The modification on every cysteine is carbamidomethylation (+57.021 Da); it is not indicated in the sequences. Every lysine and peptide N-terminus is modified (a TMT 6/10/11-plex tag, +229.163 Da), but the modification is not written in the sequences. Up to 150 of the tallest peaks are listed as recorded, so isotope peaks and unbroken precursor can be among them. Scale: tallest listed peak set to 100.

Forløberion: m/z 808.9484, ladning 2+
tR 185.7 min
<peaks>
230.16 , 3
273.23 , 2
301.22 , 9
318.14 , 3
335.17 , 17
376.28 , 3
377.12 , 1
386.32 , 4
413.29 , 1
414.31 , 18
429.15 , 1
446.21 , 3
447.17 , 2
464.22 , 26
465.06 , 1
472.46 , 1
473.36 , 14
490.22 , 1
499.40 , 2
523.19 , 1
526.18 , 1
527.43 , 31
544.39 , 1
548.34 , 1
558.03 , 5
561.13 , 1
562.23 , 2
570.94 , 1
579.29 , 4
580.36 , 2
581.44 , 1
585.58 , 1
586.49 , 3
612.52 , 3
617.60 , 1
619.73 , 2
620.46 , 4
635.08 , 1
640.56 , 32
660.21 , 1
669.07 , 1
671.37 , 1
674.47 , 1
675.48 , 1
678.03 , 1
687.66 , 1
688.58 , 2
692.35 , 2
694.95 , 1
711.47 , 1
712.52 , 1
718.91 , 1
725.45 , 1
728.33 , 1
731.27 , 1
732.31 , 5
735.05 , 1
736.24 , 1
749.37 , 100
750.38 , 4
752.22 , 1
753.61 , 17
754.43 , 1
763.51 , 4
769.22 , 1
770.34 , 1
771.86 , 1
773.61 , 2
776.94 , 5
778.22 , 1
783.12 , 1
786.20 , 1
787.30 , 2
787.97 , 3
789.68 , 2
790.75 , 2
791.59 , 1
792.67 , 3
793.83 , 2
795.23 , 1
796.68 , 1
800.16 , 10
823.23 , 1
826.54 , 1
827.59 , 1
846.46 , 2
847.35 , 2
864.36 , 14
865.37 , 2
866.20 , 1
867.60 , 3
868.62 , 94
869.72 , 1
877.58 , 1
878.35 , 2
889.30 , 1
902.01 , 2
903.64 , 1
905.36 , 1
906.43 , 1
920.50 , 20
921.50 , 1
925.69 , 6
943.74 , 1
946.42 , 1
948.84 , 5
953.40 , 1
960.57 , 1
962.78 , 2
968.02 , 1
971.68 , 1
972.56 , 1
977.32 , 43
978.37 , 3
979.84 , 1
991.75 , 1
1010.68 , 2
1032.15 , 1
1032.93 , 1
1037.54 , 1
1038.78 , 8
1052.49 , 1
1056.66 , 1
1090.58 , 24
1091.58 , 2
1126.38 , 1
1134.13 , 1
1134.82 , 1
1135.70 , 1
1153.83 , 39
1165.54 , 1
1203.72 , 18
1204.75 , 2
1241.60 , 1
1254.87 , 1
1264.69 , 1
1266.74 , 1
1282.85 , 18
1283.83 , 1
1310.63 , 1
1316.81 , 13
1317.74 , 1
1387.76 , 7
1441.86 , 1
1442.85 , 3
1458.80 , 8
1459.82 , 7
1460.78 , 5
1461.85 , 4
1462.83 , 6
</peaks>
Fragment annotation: 335.17 = y2 +CR; 464.22 = y3 +E; 579.29 = y4 +D; 692.35 = y5 +L; 749.37 = y6 +G; 864.36 = y7 +D; 977.32 = y8 +L; 1090.58 = y9 +I; 1203.72 = y10 +L; 1316.81 = y11 +L; 301.22 = b1 +A; 414.31 = b2 +L; 527.43 = b3 +L; 640.56 = b4 +I; 753.61 = b5 +L; 868.62 = b6 +D; 925.69 = b7 +G; 1038.78 = b8 +L; 1153.83 = b9 +D; 1282.85 = b10 +E; 1442.85 = b11 +C; 318.14 = y2-NH3; 446.21 = y3-H2O; 732.31 = y6-NH3; 847.35 = y7-NH3; 273.23 = a1; 386.32 = a2; 499.40 = a3; 612.52 = a4; 1010.68 = a8; 800.16 = parent-H2O²⁺; 465.06 = y3 iso1; 580.36 = y4 iso1; 750.38 = y6 iso1; 754.43 = b5 iso1; 865.37 = y7 iso1; 869.72 = b6 iso1; 978.37 = y8 iso1; 1091.58 = y9 iso1; 1204.75 = y10 iso1; 1283.83 = b10 iso1; 1317.74 = y11 iso1
Peptide matches:
1) ALLILDGLDECR (confident, 99%)
PTMs: only the fixed ones
Chemical formula: C67[13C]4H122N17[15N]O22S
Monoisotopic mass: 1615.8806 Da
Share of listed intensity explained: 74%
Backbone bonds with an ion: 11 of 11
Order not shown by the fragments: none

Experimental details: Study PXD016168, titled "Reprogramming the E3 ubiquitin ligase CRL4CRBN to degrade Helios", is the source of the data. The sample was prepared from Homo sapiens. The sample: run type: fraction series; strain: Jurkat; material: cells; health: T-cell acute lymphoblastic leukemia cell line; time: 4 hours; tmt channels: vehicle (DMSO) x3, ALV1 1 µM, ALV2 1 µM; fraction: 15. The protease here was trypsin. The fragmentation method was CID, and the measurements were made on Orbitrap Fusion Lumos. Expect fragment mass errors of up to 0.5 m/z.